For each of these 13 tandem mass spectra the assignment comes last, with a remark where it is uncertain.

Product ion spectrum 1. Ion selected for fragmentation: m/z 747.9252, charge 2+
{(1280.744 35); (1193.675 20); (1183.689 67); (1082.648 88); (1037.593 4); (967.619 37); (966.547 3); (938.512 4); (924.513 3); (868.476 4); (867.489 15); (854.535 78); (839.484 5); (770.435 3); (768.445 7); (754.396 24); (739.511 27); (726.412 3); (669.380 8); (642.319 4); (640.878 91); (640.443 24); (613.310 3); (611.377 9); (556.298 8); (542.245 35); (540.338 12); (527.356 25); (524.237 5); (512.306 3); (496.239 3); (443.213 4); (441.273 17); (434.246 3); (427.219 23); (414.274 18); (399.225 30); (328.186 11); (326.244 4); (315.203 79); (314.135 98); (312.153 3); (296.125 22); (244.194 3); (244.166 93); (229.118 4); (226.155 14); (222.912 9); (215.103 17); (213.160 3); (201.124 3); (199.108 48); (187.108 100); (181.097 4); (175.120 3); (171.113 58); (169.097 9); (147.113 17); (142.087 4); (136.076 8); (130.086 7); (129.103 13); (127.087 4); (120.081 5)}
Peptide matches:
#1 DVPTDIDVILVAPK | 99%
Chemical formula: C68H115N15O22
Calculated mass: 1493.8341 Da
Backbone bonds with an ion: 12 of 13
Organism: Verticillium dahliae
Ions assigned: 129.103: y1-H2O+, 130.086: y1-NH3+, 147.113: y1+, 169.097: AP internal, 171.113: VA internal, 181.097: PT-H2O internal, 187.108: a2+, 199.108: PT internal, 201.124: DI-CO internal, 213.160: VI internal, 215.103: b2+, 226.155: y2-H2O+, 229.118: DI internal, 244.166: y2+, 296.125: PTD-H2O internal, 312.153: b3+, 314.135: PTD internal, 315.203: y3+, 326.244: VIL internal, 328.186: IDV internal, 414.274: y4+, 427.219: PTDI internal, 441.273: IDVI internal, 443.213: DIDV internal, 527.356: y5+, 542.245: PTDID internal, 640.443: y6+, 640.878: y12++, 739.511: y7+, 854.535: y8+, 967.619: y9+, 1082.648: y10+, 1183.689: y11+, 1280.744: y12+

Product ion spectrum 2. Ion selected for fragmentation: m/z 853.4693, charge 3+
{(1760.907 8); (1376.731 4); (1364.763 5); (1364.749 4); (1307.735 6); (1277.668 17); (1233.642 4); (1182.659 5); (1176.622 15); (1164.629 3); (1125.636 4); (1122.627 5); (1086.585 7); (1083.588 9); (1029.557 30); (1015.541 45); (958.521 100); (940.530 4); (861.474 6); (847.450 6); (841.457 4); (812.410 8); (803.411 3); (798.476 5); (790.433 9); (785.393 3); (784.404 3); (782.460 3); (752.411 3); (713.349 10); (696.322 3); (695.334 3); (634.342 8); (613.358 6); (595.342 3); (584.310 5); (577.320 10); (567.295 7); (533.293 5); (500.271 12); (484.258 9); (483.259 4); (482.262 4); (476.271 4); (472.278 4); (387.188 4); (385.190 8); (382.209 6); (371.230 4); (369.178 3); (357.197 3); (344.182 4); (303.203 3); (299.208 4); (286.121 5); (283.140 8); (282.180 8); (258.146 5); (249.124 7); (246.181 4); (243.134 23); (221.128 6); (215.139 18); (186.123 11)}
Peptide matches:
#1 IETGVLK(+57.02)PGMVVTFAPANVTTEVK | 75%
#2 anything else | 25%
Ions assigned: 215.139: a2+, 221.128: TF-CO internal, 243.134: b2+, 246.181: y2+, 249.124: TF internal, 258.146: TGV internal, 283.140: PAN internal, 286.121: PGM internal, 299.208: LK(+57.02) internal, 344.182: b3+, 371.230: TGVL internal, 382.209: PANV internal, 385.190: PGMV internal, 387.188: ETGV internal, 472.278: a5+, 476.271: y4+, 482.262: b5-H2O+, 483.259: PANVT internal, 484.258: PGMVV internal, 500.271: b5+, 533.293: b10-H2O++, 577.320: y5+, 595.342: b6-H2O+, 613.358: b6+, 790.433: y7+, 798.476: b7+, 861.474: y8+, 958.521: y9+, 1029.557: y10+, 1083.588: b10+, 1164.629: b11-H2O+, 1176.622: y11+, 1182.659: b11+, 1277.668: y12+, 1364.763: b13-H2O+, 1376.731: y13+, 1760.907: y17+

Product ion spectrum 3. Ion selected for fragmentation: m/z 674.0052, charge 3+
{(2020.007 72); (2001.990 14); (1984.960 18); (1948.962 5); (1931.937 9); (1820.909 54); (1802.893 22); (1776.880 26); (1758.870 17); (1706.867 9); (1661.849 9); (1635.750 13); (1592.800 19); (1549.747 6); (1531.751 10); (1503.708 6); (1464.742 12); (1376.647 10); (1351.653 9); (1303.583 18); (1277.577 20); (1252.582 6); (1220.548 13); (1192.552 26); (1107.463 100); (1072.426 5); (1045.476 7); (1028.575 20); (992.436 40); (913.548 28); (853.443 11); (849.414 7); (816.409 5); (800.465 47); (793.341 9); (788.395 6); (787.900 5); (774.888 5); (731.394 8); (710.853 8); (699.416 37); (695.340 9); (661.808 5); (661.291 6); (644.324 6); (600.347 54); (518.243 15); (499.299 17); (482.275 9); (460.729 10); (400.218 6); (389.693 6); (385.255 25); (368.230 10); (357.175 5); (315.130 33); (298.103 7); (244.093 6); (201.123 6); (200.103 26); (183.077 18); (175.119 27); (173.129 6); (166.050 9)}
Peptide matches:
#1 AQDIQLVADDLTVTNPIR + a calcium ion in place of two protons (+37.947 Da) (site open) | 90%
Organism: Verticillium dahliae
Ions assigned: 173.129: TV-CO internal, 175.119: y1+, 183.077: b2-NH3+, 200.103: b2+, 201.123: TV internal, 244.093: QD internal, 298.103: b3-NH3+, 315.130: b3+, 357.175: QDI internal, 368.230: y3-NH3+, 385.255: y3+, 482.275: y4-NH3+, 499.299: y4+, 600.347: y5+, 699.416: y6+, 787.900: y14-H2O++, 788.395: y14-NH3++, 800.465: y7+, 853.443: y15++, 913.548: y8+, 992.436: b9+, 1028.575: y9+, 1107.463: b10+, 1192.552: a11+, 1220.548: b11+, 1252.582: y11+, 1303.583: b12-H2O+, 1351.653: y12+, 1464.742: y13+, 1503.708: b14-H2O+, 1592.800: y14+, 1635.750: b15+, 1802.893: y16-H2O+, 1820.909: y16+, 1931.937: y17-NH3+, 1948.962: y17+, 2020.007: precursor+

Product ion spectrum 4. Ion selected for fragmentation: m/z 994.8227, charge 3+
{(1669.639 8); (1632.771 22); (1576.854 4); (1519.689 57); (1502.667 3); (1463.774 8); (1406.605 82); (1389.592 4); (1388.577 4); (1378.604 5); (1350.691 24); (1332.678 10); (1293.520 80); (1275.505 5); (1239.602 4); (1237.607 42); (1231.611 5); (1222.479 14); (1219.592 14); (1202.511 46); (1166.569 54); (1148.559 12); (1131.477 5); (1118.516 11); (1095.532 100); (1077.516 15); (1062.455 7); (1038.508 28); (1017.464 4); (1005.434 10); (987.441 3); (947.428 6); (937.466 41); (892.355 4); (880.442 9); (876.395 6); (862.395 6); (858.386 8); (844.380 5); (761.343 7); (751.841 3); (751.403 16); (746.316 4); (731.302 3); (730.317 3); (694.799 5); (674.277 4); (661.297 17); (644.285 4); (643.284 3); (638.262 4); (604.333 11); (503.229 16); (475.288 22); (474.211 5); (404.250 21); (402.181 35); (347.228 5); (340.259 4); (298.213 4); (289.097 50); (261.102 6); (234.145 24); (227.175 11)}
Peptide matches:
#1 (+43.01)-NMITGTSQADC(+57.02)AILIIAAGTGEFEAGISK | 80%
#2 anything else | 20%
Ions assigned: 227.175: IL internal, 234.145: y2+, 261.102: a2+, 289.097: b2+, 298.213: AIL internal, 340.259: ILI internal, 347.228: y3+, 402.181: b3+, 404.250: y4+, 475.288: y5+, 503.229: b4+, 604.333: y6+, 643.284: b6-H2O+, 661.297: b6+, 730.317: b7-H2O+, 731.302: b7-NH3+, 751.403: y7+, 858.386: b8-H2O+, 876.395: b8+, 880.442: y8+, 937.466: y9+, 947.428: b9+, 1038.508: y10+, 1062.455: b10+, 1077.516: y11-H2O+, 1095.532: y11+, 1148.559: y12-H2O+, 1166.569: y12+, 1219.592: y13-H2O+, 1222.479: b11+, 1231.611: y25-H2O++, 1237.607: y13+, 1275.505: b12-H2O+, 1293.520: b12+, 1332.678: y14-H2O+, 1350.691: y14+, 1378.604: a13+, 1406.605: b13+, 1463.774: y15+, 1502.667: b14-NH3+, 1519.689: b14+, 1576.854: y16+, 1632.771: b15+

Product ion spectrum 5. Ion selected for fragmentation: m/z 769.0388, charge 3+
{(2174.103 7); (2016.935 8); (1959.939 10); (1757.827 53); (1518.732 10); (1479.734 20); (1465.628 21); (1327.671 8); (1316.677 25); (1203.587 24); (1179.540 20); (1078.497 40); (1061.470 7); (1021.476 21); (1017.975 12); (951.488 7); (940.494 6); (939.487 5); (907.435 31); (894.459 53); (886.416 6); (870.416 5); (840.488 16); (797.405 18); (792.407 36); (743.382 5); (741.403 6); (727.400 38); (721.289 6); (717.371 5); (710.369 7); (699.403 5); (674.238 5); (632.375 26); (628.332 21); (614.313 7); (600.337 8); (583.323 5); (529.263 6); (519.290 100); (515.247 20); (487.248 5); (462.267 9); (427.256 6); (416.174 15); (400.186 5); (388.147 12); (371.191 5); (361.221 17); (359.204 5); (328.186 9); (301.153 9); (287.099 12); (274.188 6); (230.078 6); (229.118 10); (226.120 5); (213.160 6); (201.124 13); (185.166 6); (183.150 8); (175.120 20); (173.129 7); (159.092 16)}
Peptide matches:
#1 (+57.02)-DKDVIVIGGGDTGNDC(+57.02)IGTSVR | 70%
#2 anything else | 30%
Ions assigned: 175.120: y1+, 185.166: VI-CO internal, 213.160: VI internal, 230.078: ND internal, 274.188: y2+, 287.099: GND internal, 301.153: b2+, 328.186: DVI internal, 361.221: y3+, 388.147: DTGN internal, 427.256: DVIV internal, 462.267: y4+, 515.247: b4+, 519.290: y5+, 600.337: a5+, 614.313: b12++, 628.332: b5+, 632.375: y6+, 699.403: a6+, 710.369: b6-NH3+, 727.400: b6+, 792.407: y7+, 840.488: b7+, 907.435: y8+, 1021.476: y9+, 1061.470: y10-NH3+, 1078.497: y10+, 1179.540: y11+, 1465.628: y15+

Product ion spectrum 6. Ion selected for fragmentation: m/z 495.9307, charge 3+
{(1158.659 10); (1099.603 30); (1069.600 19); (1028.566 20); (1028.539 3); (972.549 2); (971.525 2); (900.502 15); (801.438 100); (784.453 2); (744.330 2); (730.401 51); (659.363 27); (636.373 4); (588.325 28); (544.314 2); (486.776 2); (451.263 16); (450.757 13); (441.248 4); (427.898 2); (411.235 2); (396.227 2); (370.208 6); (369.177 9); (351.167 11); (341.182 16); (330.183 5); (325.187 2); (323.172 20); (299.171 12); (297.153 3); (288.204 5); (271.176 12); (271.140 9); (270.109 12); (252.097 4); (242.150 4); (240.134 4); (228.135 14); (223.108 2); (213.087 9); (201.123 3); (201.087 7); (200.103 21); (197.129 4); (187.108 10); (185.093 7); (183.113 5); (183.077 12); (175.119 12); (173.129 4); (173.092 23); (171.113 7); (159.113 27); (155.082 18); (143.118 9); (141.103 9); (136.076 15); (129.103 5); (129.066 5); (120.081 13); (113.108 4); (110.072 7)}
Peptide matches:
#1 EASVAGAVAAAHYIR | 99%
Chemical formula: C65H104N20O20
Calculated mass: 1484.7736 Da
Backbone bonds with an ion: 11 of 14
Organism: Verticillium dahliae
Ions assigned: 110.072: immonium H, 129.066: AG internal, 136.076: immonium Y, 143.118: VA-CO internal, 159.113: SV-CO internal, 171.113: VA internal, 173.092: a2+, 175.119: y1+, 183.077: b2-H2O+, 187.108: SV internal, 200.103: AGA internal, 201.087: b2+, 228.135: VAG internal, 242.150: AVA internal, 270.109: b3-H2O+, 271.176: y2-NH3+, 288.204: y2+, 299.171: VAGA internal, 330.183: y5++, 369.177: b4-H2O+, 450.757: y8++, 451.263: y3+, 588.325: y4+, 659.363: y5+, 730.401: y6+, 801.438: y7+, 900.502: y8+, 1028.566: y10+, 1099.603: y11+

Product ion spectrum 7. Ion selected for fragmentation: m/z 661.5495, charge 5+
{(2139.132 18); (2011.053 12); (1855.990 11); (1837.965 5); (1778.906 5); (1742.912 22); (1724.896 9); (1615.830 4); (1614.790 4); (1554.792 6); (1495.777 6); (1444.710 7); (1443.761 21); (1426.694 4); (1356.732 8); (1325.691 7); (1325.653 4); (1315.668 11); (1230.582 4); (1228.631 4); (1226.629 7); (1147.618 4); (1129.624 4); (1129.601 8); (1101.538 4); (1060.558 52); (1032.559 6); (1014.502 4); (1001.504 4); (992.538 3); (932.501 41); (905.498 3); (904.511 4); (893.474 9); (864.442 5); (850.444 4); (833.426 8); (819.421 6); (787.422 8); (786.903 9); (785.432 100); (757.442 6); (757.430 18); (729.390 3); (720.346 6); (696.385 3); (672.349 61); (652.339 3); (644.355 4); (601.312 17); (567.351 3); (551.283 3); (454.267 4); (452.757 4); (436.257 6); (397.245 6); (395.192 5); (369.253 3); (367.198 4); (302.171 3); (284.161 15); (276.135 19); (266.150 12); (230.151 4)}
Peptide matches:
#1 FRAPEALFQPSVLGLESGGIH(+57.02)VTTFNSIMK | 30%
#2 FRAPEALFQPSVLGLE(+57.02)SGGIHVTTFNSIMK | 5%
#3 anything else | 65%
Ions assigned, taking the likeliest candidate: 266.150: PSV-H2O internal, 276.135: FQ internal, 284.161: PSV internal, 302.171: VTT internal, 397.245: PSVL internal, 454.267: PSVLG internal, 567.351: PSVLGL internal, 601.312: b5+, 644.355: a6+, 672.349: b6+, 757.442: a7+, 785.432: b7+, 904.511: a8+, 932.501: b8+, 1032.559: a9+, 1060.558: b9+, 1226.629: b11-H2O+, 1325.691: b12-H2O+

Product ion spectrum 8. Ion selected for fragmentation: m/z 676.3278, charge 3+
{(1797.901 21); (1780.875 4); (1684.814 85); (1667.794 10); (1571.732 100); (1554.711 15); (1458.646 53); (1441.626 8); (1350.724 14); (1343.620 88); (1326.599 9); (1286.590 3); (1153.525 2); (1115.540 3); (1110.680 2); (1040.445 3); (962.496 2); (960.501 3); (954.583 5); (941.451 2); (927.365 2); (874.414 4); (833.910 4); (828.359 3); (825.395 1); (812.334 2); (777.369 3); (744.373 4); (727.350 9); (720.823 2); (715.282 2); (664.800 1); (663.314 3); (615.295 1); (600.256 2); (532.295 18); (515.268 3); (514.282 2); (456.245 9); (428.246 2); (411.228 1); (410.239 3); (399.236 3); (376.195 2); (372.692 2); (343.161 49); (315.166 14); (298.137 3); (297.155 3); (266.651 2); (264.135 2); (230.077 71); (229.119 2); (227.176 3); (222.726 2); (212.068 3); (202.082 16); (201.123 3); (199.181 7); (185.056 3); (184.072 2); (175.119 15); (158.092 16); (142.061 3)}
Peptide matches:
#1 (+57.02)-GDIIIDGGNSHFPDSNRR | 75%
#2 anything else | 25%
Ions assigned: 158.092: y1-NH3+, 175.119: y1+, 199.181: II-CO internal, 201.123: DI-CO internal, 202.082: a2+, 212.068: b2-H2O+, 227.176: II internal, 229.119: DI internal, 230.077: b2+, 266.651: y4++, 315.166: a3+, 343.161: b3+, 372.692: y6++, 456.245: b4+, 514.282: y4-H2O+, 515.268: y4-NH3+, 532.295: y4+, 615.295: y10++, 663.314: y12-H2O++, 720.823: y13-H2O++, 727.350: y6-NH3+, 744.373: y6+, 777.369: y14-H2O++, 833.910: y15-H2O++, 874.414: y7-NH3+, 1115.540: y9+, 1286.590: y11+, 1326.599: y12-NH3+, 1343.620: y12+, 1441.626: y13-NH3+, 1458.646: y13+, 1554.711: y14-NH3+, 1571.732: y14+, 1667.794: y15-NH3+, 1684.814: y15+, 1780.875: y16-NH3+, 1797.901: y16+

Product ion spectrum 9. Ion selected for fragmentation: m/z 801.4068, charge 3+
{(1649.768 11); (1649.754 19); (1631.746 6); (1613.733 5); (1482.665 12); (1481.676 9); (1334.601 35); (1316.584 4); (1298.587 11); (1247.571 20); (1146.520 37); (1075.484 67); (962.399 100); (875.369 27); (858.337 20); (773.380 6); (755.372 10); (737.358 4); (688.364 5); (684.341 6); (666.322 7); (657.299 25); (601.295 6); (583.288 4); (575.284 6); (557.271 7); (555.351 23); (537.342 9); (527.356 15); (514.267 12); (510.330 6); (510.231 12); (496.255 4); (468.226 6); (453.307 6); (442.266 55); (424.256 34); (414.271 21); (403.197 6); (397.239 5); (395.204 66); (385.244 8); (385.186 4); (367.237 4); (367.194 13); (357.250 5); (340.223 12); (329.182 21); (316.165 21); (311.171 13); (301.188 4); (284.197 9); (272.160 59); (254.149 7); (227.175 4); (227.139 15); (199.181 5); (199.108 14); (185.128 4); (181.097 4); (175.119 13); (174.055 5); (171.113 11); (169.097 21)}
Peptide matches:
#1 SALLGIPTPAFSTALSW(+31.99)FDGYR | 90%
Chemical formula: C112H164N26O33
Calculated mass: 2401.1954 Da
Backbone bonds with an ion: 16 of 21
Ions assigned: 169.097: PA internal, 171.113: LG internal, 175.119: y1+, 181.097: PT-H2O internal, 185.128: AL internal, 199.108: PT internal, 199.181: LL-CO internal, 227.175: LL internal, 254.149: b3-H2O+, 272.160: b3+, 284.197: LLG internal, 316.165: PAF internal, 357.250: a4+, 367.237: b4-H2O+, 385.244: b4+, 395.204: y3+, 403.197: PAFS internal, 414.271: a5+, 424.256: b5-H2O+, 442.266: b5+, 510.231: y4+, 514.267: PTPAF internal, 527.356: a6+, 537.342: b6-H2O+, 555.351: b6+, 575.284: PAFSTA internal, 601.295: PTPAFS internal, 657.299: y5+, 858.337: y6-NH3+, 875.369: y6+, 962.399: y7+, 1075.484: y8+, 1146.520: y9+, 1247.571: y10+, 1316.584: y11-H2O+, 1334.601: y11+, 1481.676: y12+, 1631.746: y14-H2O+, 1649.754: y14+

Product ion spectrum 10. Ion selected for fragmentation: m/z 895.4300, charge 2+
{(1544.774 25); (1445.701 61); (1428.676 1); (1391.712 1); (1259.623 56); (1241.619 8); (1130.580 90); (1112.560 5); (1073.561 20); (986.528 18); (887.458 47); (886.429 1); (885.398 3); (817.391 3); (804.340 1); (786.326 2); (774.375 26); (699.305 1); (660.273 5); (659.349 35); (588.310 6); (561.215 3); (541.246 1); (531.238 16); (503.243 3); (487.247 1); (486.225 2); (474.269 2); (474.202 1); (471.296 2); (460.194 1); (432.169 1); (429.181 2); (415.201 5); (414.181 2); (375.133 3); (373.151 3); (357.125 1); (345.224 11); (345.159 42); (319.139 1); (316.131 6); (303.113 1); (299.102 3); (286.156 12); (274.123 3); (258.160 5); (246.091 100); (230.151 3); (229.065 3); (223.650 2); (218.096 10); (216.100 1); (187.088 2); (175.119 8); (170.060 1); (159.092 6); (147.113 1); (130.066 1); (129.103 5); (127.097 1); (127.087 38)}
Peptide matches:
#1 (+43.01)-AMVWEGSVLDANEGIR | 85%
#2 anything else | 15%
Chemical formula: C76H120N22O26S
Calculated mass: 1788.8465 Da
Backbone bonds with an ion: 13 of 15
Organism: Verticillium dahliae
Ions assigned: 159.092: immonium W, 175.119: y1+, 218.096: a2+, 246.091: b2+, 258.160: VW-CO internal, 286.156: VW internal, 316.131: WE internal, 345.159: b3+, 345.224: y3+, 373.151: WEG internal, 415.201: VWE internal, 474.269: y4+, 503.243: a4+, 531.238: b4+, 588.310: y5+, 659.349: y6+, 774.375: y7+, 786.326: b7-H2O+, 804.340: b7+, 885.398: b8-H2O+, 886.429: precursor-H2O++, 887.458: y8+, 986.528: y9+, 1073.561: y10+, 1112.560: y11-H2O+, 1130.580: y11+, 1241.619: y12-H2O+, 1259.623: y12+, 1428.676: y13-NH3+, 1445.701: y13+, 1544.774: y14+

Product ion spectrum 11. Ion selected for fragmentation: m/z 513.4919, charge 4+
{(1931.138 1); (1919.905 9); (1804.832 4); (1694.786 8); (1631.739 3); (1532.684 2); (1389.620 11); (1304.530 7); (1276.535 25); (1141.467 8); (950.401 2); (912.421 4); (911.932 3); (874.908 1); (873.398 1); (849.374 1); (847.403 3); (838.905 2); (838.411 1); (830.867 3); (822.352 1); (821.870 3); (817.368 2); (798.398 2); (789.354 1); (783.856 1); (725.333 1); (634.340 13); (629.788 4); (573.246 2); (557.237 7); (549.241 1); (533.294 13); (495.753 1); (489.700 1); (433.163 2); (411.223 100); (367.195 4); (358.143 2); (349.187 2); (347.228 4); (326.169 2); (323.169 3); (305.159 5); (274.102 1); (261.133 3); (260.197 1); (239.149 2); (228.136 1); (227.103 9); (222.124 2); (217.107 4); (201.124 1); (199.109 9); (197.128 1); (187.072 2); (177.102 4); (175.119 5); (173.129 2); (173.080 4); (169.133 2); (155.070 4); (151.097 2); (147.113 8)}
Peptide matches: not identified

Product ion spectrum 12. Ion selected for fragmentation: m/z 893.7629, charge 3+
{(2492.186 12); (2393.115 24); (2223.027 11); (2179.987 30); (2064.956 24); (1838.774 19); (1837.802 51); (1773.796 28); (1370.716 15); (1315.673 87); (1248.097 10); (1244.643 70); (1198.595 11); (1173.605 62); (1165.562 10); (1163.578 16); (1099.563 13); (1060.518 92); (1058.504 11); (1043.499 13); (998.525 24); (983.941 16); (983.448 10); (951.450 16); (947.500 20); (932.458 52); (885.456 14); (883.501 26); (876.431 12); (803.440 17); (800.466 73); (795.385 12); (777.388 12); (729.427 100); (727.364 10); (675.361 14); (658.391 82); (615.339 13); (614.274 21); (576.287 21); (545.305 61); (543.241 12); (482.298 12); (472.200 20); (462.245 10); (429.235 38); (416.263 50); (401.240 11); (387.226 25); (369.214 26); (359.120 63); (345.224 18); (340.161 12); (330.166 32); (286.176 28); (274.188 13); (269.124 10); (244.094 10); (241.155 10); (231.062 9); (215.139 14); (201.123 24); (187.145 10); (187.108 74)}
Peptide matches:
#1 SVVTLDVKPW(+31.99)DDETDM(+15.99)AALEAAVR | 80%
#2 anything else | 20%
Ions assigned: 187.108: b2+, 187.145: TL-CO internal, 201.123: VT internal, 215.139: TL internal, 231.062: DD internal, 274.188: y2+, 286.176: b3+, 330.166: TLD internal, 345.224: y3+, 369.214: b4-H2O+, 387.226: b4+, 416.263: y4+, 429.235: VTLD internal, 482.298: b5-H2O+, 545.305: y5+, 615.339: b6+, 658.391: y6+, 729.427: y7+, 800.466: y8+, 883.501: y9-CH4SO+, 947.500: y9+, 951.450: y17-CH4SO++, 983.448: y17++, 983.941: y17++ isotope, 998.525: y10-CH4SO+, 1163.578: y11+, 1773.796: y16-CH4SO+, 1837.802: y16+, 2064.956: y18+, 2179.987: y19+

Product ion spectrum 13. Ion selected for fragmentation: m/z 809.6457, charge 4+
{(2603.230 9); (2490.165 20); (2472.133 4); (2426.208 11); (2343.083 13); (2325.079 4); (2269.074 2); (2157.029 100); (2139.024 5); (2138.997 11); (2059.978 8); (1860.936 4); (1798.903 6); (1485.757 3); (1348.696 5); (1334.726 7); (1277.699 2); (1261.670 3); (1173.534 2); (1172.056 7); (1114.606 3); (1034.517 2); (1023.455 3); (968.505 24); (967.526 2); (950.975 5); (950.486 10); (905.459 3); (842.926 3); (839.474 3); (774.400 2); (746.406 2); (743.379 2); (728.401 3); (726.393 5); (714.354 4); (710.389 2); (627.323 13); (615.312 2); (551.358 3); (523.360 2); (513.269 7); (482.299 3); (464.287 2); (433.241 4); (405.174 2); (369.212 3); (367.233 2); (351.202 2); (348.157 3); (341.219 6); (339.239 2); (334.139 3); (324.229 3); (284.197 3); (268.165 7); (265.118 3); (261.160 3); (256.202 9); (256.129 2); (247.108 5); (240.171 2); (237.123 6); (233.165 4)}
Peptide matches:
#1 YTTGPILFGEPC(+57.02)TNAQHSFFQLVH(+57.02)QGTK | 90%
Chemical formula: C146H215N39O43S
Calculated mass: 3234.5557 Da
Backbone bonds with an ion: 18 of 27
Ions assigned: 233.165: LF-CO internal, 237.123: a2+, 247.108: b2-H2O+, 256.129: TGP internal, 261.160: LF internal, 265.118: b2+, 268.165: GPI internal, 324.229: PIL internal, 334.139: FGE internal, 341.219: QLV internal, 348.157: b3-H2O+, 369.212: TGPI internal, 405.174: b4-H2O+, 433.241: y4+, 615.312: b6-H2O+, 627.323: y5+, 726.393: y6+, 728.401: b7-H2O+, 743.379: y12++, 746.406: b7+, 839.474: y7+, 842.926: y14++, 950.486: b9+, 967.526: y8+, 1114.606: y9+, 1172.056: y20++, 1261.670: y10+, 1348.696: y11+, 1485.757: y12+, 1798.903: y15+, 2059.978: y17+, 2139.024: y18-H2O+, 2157.029: y18+, 2269.074: b20+, 2325.079: y20-H2O+, 2343.083: y20+, 2472.133: y21-H2O+, 2490.165: y21+, 2603.230: y22+

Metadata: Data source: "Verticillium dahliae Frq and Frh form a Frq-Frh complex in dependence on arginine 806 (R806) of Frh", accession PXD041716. The sample comes from Verticillium dahliae JR2. Digestion was done with trypsin. Run on Q Exactive HF. Processing: isotope clusters collapsed and converted to charge 1; other peaks left as measured.